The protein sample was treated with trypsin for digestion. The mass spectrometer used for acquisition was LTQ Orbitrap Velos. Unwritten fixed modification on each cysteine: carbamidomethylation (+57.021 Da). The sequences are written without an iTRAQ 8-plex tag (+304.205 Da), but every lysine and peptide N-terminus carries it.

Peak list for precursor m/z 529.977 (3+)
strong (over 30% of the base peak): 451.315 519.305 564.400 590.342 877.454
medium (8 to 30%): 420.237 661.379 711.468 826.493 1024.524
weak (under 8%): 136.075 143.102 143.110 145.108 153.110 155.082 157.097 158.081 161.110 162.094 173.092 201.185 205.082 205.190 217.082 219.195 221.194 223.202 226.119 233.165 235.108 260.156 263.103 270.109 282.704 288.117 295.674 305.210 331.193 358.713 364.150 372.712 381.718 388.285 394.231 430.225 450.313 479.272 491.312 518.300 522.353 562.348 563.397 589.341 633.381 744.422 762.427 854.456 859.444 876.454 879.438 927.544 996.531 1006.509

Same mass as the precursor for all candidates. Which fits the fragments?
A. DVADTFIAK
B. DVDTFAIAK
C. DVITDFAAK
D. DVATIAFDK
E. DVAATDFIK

Option E. How many b and y ions does each candidate match? 5 for A, 4 for B, 4 for C, 4 for D and 13 for E.

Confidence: confident, 99%
What each peak is:
- y1, 451.315
- b6, 877.454
- b3, 590.342
- y2, 564.400
- b2, 519.305
- b1, 420.237
- b4, 661.379
- y3, 711.468
- b7, 1024.524
- y4, 826.493
- intact tag, 305.210
- internal TD, 217.082
- internal ATD-H2O, 270.109
- internal DF-CO, 235.108
- internal DF, 263.103
- b5, 762.427
- b6-H2O, 859.444
- internal AT-H2O, 155.082
- y5, 927.544
- a2, 491.312
- a7, 996.531
- a4, 633.381
- y2(2+), 282.704
- a3, 562.348
- b5-H2O, 744.422
- internal TDF, 364.150
- b7-H2O, 1006.509
- internal ATD, 288.117
- internal AT, 173.092